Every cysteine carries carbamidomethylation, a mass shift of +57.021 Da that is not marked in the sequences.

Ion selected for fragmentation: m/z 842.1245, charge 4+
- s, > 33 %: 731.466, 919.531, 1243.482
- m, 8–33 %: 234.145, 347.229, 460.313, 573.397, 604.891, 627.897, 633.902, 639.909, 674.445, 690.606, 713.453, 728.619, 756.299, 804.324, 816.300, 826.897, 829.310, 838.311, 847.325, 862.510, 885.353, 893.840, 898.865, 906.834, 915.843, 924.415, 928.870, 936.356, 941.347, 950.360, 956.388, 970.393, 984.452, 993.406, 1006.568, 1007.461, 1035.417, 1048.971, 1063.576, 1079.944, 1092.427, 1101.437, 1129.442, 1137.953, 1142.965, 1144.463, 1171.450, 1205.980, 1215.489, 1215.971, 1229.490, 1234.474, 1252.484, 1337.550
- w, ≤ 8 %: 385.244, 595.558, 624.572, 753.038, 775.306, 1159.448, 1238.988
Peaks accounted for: [(234.145, "y2"), (347.229, "y3"), (460.313, "y4"), (573.397, "y5"), (674.445, "y6"), (731.466, "y7"), (862.510, "y8"), (919.531, "y9"), (1006.568, "y10"), (1063.576, "y11"), (1007.461, "y29 3+"), (915.843, "b15 2+"), (1101.437, "b20 2+"), (1252.484, "b24 2+"), (713.453, "y7-H2O"), (906.834, "b15-H2O 2+"), (950.360, "b16-H2O 2+"), (1035.417, "b18-H2O 2+"), (1092.427, "b20-H2O 2+"), (1142.965, "b21-H2O 2+"), (1171.450, "b22-H2O 2+"), (1243.482, "b24-H2O 2+"), (385.244, "internal-GTLL")]
Candidates:
1. ESESCDCLQGFQLTHSLGGGTGSGMGTLLISK, carrying a calcium ion in place of two protons (+37.947 Da) at an undetermined site (confidence 40%)
2. something unlisted (confidence 60%)

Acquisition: Sample: Bos taurus. Sample details: material: purified brain tubulin; treatment: none (purified tubulin). Protease for the digest: trypsin. Instrument of acquisition: Q Exactive HF.